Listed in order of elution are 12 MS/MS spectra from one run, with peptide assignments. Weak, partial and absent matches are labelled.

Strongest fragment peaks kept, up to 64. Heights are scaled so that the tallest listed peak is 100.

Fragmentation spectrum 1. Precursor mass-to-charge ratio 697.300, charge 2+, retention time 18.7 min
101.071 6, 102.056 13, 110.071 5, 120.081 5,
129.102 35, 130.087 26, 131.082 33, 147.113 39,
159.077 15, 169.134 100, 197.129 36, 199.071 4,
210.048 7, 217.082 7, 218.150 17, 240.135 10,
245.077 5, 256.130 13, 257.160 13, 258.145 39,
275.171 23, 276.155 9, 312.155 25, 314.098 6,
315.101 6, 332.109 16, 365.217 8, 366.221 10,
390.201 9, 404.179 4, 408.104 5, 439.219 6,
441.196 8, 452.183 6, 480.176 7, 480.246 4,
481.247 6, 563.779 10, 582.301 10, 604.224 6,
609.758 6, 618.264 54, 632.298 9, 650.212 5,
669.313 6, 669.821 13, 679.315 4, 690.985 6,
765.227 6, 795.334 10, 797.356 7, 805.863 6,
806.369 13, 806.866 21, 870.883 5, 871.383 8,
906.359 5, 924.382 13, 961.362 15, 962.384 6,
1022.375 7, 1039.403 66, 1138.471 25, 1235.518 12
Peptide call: SAPVDEM[Dioxidation]NQDQK (confidence 0.90)
Monoisotopic mass: 1392.5827 Da
Matched intensity: 69%
Peaks accounted for:
ion	m/z
Q immonium	101.07
E immonium	102.06
y1-H2O	129.10
y1-NH3	130.09
a2	131.08
y1	147.11
b2	159.08
PV-CO internal	169.13
PV internal	197.13
DE-CO internal	217.08
DE internal	245.08
b3	256.13
y2-H2O	257.16
y2-NH3	258.15
y2	275.17
PVD internal	312.16
y3	390.20
PVDE internal	441.20
y10-NH3++	609.76
y10++	618.26
y5	632.30
y6	795.33
y7-H2O	906.36
y7	924.38
y8-NH3	1022.38
y8	1039.40
y9	1138.47
y10	1235.52

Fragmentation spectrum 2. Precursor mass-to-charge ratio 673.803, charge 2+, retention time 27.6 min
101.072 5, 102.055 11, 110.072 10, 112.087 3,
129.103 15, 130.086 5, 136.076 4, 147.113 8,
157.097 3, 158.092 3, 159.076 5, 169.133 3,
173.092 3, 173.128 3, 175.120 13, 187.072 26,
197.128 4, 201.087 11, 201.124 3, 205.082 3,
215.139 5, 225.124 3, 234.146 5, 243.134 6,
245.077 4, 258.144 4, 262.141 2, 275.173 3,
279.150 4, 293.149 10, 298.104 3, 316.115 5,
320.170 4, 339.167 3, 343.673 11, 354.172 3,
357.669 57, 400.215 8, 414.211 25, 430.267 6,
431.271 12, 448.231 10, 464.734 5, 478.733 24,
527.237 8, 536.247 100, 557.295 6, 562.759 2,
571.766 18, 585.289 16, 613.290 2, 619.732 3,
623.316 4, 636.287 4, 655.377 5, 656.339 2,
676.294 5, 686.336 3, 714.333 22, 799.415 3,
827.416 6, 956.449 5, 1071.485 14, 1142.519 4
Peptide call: RYQHELEDAEG (confidence 0.99)
Monoisotopic mass: 1345.5899 Da
Matched intensity: 71%
Peaks accounted for:
ion	m/z
Q immonium	101.07
E immonium	102.06
H immonium	110.07
R-NH3 immonium	112.09
Y immonium	136.08
AE-CO internal	173.09
y2-H2O	187.07
AE internal	201.09
y2	205.08
EL-CO internal	215.14
EL-H2O internal	225.12
EL internal	243.13
ED internal	245.08
EDA-H2O internal	298.10
EDA internal	316.12
b2	320.17
b5++	357.67
b6++	414.21
b3	448.23
b7++	478.73
b8-H2O++	527.24
b8++	536.25
a4	557.30
b9-H2O++	562.76
b9++	571.77
b4	585.29
b10++	636.29
a5	686.34
b5	714.33
b6	827.42
b8	1071.49
b9	1142.52

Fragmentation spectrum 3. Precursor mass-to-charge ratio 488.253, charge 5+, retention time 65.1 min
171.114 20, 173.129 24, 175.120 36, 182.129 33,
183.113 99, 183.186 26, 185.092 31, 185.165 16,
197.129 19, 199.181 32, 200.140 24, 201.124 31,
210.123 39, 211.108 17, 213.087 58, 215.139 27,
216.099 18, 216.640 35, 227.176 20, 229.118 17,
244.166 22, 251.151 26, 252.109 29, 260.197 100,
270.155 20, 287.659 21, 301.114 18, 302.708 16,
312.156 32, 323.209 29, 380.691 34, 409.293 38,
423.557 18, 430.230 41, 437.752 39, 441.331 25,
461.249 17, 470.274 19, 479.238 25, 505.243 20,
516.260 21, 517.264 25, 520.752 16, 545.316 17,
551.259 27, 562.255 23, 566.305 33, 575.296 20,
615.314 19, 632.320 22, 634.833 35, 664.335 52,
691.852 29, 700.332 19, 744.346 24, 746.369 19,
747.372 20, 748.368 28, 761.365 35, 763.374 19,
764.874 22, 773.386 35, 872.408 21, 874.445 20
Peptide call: QVIHNGEIYNHQELRDTELK via the M+1 peak (confidence 0.85)
Monoisotopic mass: 2435.2193 Da
Matched intensity: 33%
Peaks accounted for:
ion	m/z
a2	200.14
b2-H2O	210.12
b2-NH3	211.11
y2	260.20
b5-H2O++	287.66
NGE internal	301.11
b3-H2O	323.21
b7-H2O++	380.69
y10+++	423.56
y7++	437.75
b4-NH3	461.25
y9++	566.31
b5-NH3	575.30
b6-NH3	632.32
y10++	634.83
y11++	691.85
b7-NH3	761.37
y12-NH3++	764.87
y12++	773.39
b8-NH3	874.45

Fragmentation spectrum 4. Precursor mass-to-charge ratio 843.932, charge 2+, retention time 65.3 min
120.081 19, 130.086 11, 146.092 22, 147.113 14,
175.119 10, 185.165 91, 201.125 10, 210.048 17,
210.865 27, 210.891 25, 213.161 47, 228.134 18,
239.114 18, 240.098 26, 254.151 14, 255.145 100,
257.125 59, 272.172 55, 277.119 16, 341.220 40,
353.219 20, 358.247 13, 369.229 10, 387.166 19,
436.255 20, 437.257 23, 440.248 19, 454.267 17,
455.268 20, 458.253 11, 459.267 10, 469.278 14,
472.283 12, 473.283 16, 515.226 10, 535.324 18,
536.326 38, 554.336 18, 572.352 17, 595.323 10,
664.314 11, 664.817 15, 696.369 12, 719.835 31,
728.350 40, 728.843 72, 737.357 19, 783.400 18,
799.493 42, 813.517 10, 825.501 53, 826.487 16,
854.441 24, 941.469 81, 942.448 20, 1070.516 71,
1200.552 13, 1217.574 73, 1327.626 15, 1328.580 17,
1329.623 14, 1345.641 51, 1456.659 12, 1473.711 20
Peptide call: LVQQFESASTRYEK via the M+1 peak (confidence 0.99)
Monoisotopic mass: 1684.8420 Da
Matched intensity: 49%
Peaks accounted for:
ion	m/z
F immonium	120.08
y1-NH3	130.09
y1	147.11
a2	185.17
b2	213.16
VQ internal	228.13
QQ internal	257.13
FE internal	277.12
b3	341.22
b4	469.28
y4	595.32
y11-H2O++	664.31
y11-NH3++	664.82
y5	696.37
y12-NH3++	728.84
y12++	737.36
y6	783.40
y7	854.44
y8	941.47
y9	1070.52
y10-NH3	1200.55
y10	1217.57
y11-H2O	1327.63
y11	1345.64
y12-NH3	1456.66
y12	1473.71

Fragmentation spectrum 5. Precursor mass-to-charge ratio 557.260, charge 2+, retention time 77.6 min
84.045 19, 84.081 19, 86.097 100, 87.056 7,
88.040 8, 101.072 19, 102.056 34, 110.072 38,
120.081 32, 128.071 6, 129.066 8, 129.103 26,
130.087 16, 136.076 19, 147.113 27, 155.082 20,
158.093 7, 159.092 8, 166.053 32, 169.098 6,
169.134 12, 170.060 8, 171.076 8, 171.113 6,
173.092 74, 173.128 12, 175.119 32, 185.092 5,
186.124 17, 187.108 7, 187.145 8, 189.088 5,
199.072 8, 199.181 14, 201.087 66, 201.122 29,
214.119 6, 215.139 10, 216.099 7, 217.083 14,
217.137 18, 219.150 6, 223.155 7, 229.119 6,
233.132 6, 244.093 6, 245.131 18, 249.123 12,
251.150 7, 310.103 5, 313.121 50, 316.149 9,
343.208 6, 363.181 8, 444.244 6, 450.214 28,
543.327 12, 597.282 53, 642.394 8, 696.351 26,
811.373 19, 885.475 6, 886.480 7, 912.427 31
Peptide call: AETDVFSGMR via the M+1 peak (confidence 0.99)
Monoisotopic mass: 1111.4968 Da
Matched intensity: 38%
Peaks accounted for:
ion	m/z
E-H2O immonium	84.05
D immonium	88.04
E immonium	102.06
F immonium	120.08
y1-NH3	158.09
a2	173.09
y1	175.12
b2	201.09
TDV internal	316.15
y3	363.18
y4	450.21
y5	597.28
y6	696.35
y7	811.37
y8	912.43

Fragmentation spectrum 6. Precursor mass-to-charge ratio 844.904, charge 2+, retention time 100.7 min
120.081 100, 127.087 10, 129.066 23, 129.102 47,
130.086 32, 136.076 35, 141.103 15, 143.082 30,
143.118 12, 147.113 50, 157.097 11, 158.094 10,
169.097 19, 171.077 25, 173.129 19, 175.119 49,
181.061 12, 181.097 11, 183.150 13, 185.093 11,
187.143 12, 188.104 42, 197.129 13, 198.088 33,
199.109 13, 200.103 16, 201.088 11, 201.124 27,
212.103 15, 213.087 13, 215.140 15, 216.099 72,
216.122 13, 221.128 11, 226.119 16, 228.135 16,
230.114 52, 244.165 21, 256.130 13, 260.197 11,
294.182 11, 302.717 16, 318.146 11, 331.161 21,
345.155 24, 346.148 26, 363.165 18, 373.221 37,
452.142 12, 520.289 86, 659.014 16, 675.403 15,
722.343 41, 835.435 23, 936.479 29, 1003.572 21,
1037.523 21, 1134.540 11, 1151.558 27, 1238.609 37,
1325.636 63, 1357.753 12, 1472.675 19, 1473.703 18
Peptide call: NTFSSNTTLSDFPTR via the M+1 peak (confidence 0.99)
Monoisotopic mass: 1686.7849 Da
Matched intensity: 53%
Peaks accounted for:
ion	m/z
F immonium	120.08
y1-NH3	158.09
LS-CO internal	173.13
y1	175.12
PT-H2O internal	181.10
TL-CO internal	187.14
a2	188.10
TL-H2O internal	197.13
b2-H2O	198.09
PT internal	199.11
LS internal	201.12
TL internal	215.14
b2	216.10
b3-H2O	345.16
b3	363.17
y3	373.22
y4	520.29
y6	722.34
y7	835.44
y8	936.48
y9	1037.52
y10-NH3	1134.54
y10	1151.56
y11	1238.61
y12	1325.64

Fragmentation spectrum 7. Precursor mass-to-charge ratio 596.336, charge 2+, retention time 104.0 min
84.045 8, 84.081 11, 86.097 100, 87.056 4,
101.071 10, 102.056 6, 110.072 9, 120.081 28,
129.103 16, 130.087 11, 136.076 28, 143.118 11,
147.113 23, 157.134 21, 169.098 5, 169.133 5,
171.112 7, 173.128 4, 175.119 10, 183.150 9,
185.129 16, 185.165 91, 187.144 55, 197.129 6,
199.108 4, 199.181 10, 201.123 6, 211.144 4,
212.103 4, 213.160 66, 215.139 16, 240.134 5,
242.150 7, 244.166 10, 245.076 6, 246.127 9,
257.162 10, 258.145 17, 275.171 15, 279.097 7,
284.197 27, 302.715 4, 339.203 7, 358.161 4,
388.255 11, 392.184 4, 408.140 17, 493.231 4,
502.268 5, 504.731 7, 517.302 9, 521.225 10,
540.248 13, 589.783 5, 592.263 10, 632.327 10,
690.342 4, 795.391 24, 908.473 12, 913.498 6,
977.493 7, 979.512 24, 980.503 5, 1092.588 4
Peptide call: VLAIYDEIQK (confidence 0.99)
Monoisotopic mass: 1190.6547 Da
Matched intensity: 68%
Peaks accounted for:
ion	m/z
E-H2O immonium	84.05
K-NH3 immonium	84.08
L/I immonium	86.10
Q immonium	101.07
E immonium	102.06
y1-H2O	129.10
y1-NH3	130.09
Y immonium	136.08
y1	147.11
LA-CO internal	157.13
LA internal	185.13
a2	185.17
b2	213.16
IQ internal	242.15
DE internal	245.08
y2-H2O	257.16
y2-NH3	258.15
y2	275.17
YD internal	279.10
b3	284.20
DEI internal	358.16
y3	388.26
IYD internal	392.18
YDE internal	408.14
y4	517.30
IYDE internal	521.23
y5	632.33
y6	795.39
y7	908.47
y8	979.51
y9	1092.59

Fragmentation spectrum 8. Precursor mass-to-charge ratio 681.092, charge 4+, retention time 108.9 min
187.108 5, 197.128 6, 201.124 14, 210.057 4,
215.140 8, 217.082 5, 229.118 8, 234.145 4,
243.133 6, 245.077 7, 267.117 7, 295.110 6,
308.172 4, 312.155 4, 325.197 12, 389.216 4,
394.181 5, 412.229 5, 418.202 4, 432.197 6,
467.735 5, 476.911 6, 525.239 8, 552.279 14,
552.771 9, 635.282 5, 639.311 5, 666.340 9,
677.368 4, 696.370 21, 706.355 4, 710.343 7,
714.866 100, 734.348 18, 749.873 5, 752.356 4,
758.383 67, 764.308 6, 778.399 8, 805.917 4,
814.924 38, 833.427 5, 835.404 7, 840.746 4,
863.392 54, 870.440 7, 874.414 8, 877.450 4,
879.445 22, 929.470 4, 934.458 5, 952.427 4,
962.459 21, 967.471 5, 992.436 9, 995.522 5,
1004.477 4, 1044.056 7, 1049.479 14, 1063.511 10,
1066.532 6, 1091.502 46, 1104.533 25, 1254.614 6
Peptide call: VTDRFDEVELSPARPPSAAEYVDR via the M+2 peak (confidence 0.99)
Monoisotopic mass: 2718.3249 Da
Matched intensity: 71%
Peaks accounted for:
ion	m/z
b2	201.12
EL-CO internal	215.14
TD internal	217.08
EV internal	229.12
EL internal	243.13
DE internal	245.08
PAR internal	325.20
y3	389.22
SPAR internal	412.23
b7++	432.20
y13+++	476.91
y4	552.28
y10++	552.77
y12++	666.34
y13-NH3++	706.36
y13++	714.87
b6	734.35
y14-NH3++	749.87
y6	752.36
y14++	758.38
y15-H2O++	805.92
y15++	814.92
b7	863.39
y16-H2O++	870.44
y16++	879.45
b8	962.46
a9	1063.51
b9	1091.50
y10	1104.53

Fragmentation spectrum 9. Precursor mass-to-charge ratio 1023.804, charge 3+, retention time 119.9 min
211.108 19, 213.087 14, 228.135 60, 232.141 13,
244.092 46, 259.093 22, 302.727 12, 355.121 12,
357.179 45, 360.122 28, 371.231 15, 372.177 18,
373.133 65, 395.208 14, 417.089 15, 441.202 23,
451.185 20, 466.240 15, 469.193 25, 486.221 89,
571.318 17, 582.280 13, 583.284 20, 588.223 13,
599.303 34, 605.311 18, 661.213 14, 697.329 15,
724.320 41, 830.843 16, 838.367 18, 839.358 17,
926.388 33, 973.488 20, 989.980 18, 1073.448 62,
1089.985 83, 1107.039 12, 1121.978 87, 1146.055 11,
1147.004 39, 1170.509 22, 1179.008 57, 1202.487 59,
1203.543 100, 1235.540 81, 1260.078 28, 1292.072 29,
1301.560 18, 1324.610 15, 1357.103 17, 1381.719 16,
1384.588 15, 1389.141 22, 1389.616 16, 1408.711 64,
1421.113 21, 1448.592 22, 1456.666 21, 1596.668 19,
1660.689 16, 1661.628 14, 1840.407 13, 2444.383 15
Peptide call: INEEIINPERAEPDM[Oxidation]VEFSDEEAYGR via the M+1 peak (confidence 0.95)
Monoisotopic mass: 3067.3717 Da
Matched intensity: 77%
Peaks accounted for:
ion	m/z
b2-NH3	211.11
PD internal	213.09
b2	228.14
y2	232.14
NE internal	244.09
EE internal	259.09
b3	357.18
PDM[Oxidation] internal	360.12
EEI internal	372.18
NEE internal	373.13
y3	395.21
y4	466.24
b4-NH3	469.19
b4	486.22
b5-NH3	582.28
PERAE internal	583.28
b5	599.30
y6	724.32
y14++	830.84
y7	839.36
y8	926.39
y9	1073.45
y19-CH4SO++	1089.99
y19++	1121.98
y20-CH4SO++	1147.00
y20-NH3++	1170.51
y20++	1179.01
y10	1202.49
y21-CH4SO++	1203.54
y21++	1235.54
y22-CH4SO++	1260.08
y22++	1292.07
y11	1301.56
b12	1408.71
y24++	1421.11
y12	1448.59
y14	1660.69

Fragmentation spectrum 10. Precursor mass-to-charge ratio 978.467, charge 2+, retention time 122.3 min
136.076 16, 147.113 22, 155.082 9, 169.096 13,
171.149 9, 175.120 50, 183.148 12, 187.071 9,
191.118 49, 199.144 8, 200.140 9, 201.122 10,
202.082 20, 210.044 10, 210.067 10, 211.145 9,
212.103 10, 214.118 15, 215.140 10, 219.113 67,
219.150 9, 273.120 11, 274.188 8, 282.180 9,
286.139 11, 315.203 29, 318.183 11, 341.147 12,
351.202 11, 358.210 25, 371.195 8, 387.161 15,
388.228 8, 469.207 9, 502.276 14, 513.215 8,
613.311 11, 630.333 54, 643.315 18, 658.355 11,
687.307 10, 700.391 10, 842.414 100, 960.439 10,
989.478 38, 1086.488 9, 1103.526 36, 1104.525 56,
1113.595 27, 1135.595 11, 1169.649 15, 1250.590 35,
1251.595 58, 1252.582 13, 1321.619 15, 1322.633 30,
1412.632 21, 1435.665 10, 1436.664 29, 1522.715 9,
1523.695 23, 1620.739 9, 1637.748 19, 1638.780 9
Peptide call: AFVNSN[Deamidated]AFNFPDQNNVR via the M+1 peak (confidence 0.65) / AFVNSNAFNFPDQNNVR via the M+2 peak (confidence 0.15) / AFVN[Deamidated]SNAFNFPDQNNVR via the M+1 peak (confidence 0.05)
A deamidated peptide is hard to tell from a heavier isotope of the unmodified one.
Peaks accounted for under the best match:
ion	m/z
y1	175.12
N[Deamidated]A internal	187.07
a2	191.12
NS internal	202.08
VN internal	214.12
b2	219.11
y2	274.19
b3	318.18
PDQ internal	341.15
y3	388.23
y4	502.28
y5-NH3	613.31
y5	630.33
b7-H2O	687.31
y7	842.41
y8	989.48
y9-NH3	1086.49
y9	1103.53
y9 isotope	1104.53
y10	1250.59
y10 isotope	1251.60
y11	1321.62
y11 isotope	1322.63
y12	1436.66
y13	1523.70
y14	1637.75

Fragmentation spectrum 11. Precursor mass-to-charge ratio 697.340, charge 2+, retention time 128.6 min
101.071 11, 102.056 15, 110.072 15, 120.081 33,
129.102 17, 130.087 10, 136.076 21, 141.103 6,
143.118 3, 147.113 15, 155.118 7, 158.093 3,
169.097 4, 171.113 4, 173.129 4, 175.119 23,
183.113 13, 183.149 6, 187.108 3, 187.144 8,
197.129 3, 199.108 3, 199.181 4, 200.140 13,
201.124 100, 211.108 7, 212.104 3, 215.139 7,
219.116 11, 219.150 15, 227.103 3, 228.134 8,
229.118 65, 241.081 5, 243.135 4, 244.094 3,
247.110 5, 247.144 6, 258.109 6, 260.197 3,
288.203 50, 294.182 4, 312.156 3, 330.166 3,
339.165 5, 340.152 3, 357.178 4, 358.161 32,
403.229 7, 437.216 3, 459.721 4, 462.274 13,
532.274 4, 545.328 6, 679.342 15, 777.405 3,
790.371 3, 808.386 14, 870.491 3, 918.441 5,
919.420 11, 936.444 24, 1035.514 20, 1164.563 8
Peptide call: DLEVQEFEDLR via the M+1 peak (confidence 0.99)
Monoisotopic mass: 1391.6569 Da
Matched intensity: 68%
Peaks accounted for:
ion	m/z
Q immonium	101.07
E immonium	102.06
F immonium	120.08
y1-NH3	158.09
y1	175.12
VQ-CO internal	200.14
a2	201.12
b2-H2O	211.11
LE-CO internal	215.14
VQ internal	228.13
b2	229.12
LE internal	243.14
QE internal	258.11
y2	288.20
a3	330.17
EVQ-H2O internal	339.17
b3-H2O	340.15
EVQ internal	357.18
b3	358.16
y3	403.23
y7-H2O++	459.72
y4	532.27
y5	679.34
y6-H2O	790.37
y6	808.39
y7-H2O	918.44
y7-NH3	919.42
y7	936.44
y8	1035.51
y9	1164.56

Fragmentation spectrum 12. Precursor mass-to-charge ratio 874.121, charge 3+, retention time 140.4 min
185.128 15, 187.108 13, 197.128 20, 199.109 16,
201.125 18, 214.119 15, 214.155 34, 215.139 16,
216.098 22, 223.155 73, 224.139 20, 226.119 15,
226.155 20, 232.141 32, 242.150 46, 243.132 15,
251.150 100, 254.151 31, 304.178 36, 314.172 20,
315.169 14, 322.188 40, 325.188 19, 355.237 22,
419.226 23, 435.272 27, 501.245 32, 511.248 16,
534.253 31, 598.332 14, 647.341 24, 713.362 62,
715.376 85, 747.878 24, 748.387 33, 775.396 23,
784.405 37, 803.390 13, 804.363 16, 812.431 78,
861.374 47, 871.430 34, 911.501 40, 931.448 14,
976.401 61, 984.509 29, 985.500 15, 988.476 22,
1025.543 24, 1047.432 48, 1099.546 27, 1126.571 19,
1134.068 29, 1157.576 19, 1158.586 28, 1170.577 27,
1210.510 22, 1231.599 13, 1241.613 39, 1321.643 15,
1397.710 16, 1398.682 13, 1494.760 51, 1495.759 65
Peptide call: HLALYDVVNTPGVAADLSHIDSNAK (confidence 0.99)
Monoisotopic mass: 2619.3293 Da
Matched intensity: 60%
Peaks accounted for:
ion	m/z
LA internal	185.13
TP internal	199.11
y2-NH3	201.13
VN internal	214.12
NT internal	216.10
a2	223.16
VAA internal	242.15
b2	251.15
PGV internal	254.15
b3-H2O	304.18
DVV internal	314.17
y3-NH3	315.17
b3	322.19
PGVA internal	325.19
y4	419.23
b4	435.27
PGVAAD internal	511.25
y5	534.25
b5	598.33
y6	647.34
b6	713.36
y15++	747.88
y15++ isotope	748.39
b7	812.43
y8	871.43
b8	911.50
y9	984.51
b9	1025.54
y10	1099.55
y11	1170.58
y12	1241.61
y14	1397.71
y15	1494.76
y15 isotope	1495.76

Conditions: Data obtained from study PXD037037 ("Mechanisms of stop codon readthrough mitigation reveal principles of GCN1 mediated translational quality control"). Species listed for the study: Caenorhabditis elegans and Homo sapiens. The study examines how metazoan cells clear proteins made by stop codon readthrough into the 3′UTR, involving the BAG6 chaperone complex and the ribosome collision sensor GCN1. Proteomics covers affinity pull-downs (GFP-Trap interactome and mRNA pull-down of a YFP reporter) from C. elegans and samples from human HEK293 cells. Digestion was done with trypsin. These are HCD spectra acquired on Q Exactive HF.